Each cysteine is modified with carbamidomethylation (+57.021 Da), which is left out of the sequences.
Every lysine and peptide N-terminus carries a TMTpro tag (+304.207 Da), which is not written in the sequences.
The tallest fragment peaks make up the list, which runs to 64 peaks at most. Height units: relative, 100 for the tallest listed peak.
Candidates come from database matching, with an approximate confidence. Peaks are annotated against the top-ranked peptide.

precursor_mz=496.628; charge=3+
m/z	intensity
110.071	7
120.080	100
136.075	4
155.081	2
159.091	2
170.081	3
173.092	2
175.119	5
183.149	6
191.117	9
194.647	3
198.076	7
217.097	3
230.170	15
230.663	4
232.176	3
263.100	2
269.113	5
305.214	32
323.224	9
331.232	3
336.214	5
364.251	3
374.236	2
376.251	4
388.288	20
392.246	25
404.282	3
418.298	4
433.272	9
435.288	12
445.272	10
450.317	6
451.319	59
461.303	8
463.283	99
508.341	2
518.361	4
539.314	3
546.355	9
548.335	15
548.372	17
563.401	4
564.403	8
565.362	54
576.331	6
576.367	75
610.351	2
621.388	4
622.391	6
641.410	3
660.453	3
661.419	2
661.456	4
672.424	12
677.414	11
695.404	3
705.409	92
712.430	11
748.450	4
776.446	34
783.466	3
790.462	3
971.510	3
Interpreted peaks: imm. F (120.080); b2 (463.283); b4 (705.409); b3 (576.367); y1 (451.319); y2 (565.362); b5 (776.446); tag ion (305.214); b1 (392.246); a3 (548.372); y2-NH3 (548.335); a2 (435.288); a4 (677.414); y3 (712.430); b2-H2O (445.272); a5 (748.450); y4 (783.466); y3-NH3 (695.404); a1 (364.251)
Peptide call: SAIEAFNK, 99%
PTMs: only the fixed ones | Explained intensity: 74% | Bonds covered: 7 of 7 | Source protein: Signal recognition particle subunit SRP68 (Srp68, Q8BMA6) | Protein positions: 205-212 | Organism: Mus musculus | Measured neutral mass: 1486.862 Da | Residues whose order the peaks leave open: none

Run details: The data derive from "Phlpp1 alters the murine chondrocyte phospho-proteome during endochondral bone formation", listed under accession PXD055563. The sample analysed here came from Mus musculus. Recorded for this sample: material: chondrocytes; extract: total protein (unenriched); fraction: 10. The proteins had been digested by trypsin. Analysis was carried out on Orbitrap Fusion Lumos.